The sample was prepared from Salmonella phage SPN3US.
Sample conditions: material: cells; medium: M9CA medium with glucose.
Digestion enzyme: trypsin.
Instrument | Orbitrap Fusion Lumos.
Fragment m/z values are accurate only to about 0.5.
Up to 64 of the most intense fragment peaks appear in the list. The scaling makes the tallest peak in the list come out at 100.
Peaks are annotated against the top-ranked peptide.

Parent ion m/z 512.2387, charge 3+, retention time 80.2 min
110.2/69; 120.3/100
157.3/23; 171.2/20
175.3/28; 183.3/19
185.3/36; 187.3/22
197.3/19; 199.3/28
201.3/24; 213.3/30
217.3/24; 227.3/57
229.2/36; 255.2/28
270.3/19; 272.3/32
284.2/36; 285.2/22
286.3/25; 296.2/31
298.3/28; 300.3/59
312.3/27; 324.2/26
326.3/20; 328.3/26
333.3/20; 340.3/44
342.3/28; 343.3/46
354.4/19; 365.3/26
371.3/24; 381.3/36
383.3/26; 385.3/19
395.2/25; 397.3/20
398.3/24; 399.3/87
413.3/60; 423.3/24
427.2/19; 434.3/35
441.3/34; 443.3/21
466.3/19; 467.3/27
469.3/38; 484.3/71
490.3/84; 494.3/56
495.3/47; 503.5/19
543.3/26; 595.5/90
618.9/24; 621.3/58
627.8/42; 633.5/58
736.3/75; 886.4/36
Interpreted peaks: y1+ +R = 175.3, y2+ +P = 272.3, y3+ +A = 343.3, y4+ +F = 490.3, y5+ +M = 621.3, y6+ +D = 736.3, b2+ +[+26.0157]-EA = 227.3, b3+ +I = 340.3, b4+ +E = 469.3, y2-NH3+ = 255.2, y3-NH3+ = 326.3, a2+ = 199.3, a3+ = 312.3, immonium F = 120.3
Proposed peptide: [+26.0157]-EAIEGC[+57.0215]LDMFAPR (0.75)
Precursor neutral mass: 1533.694 Da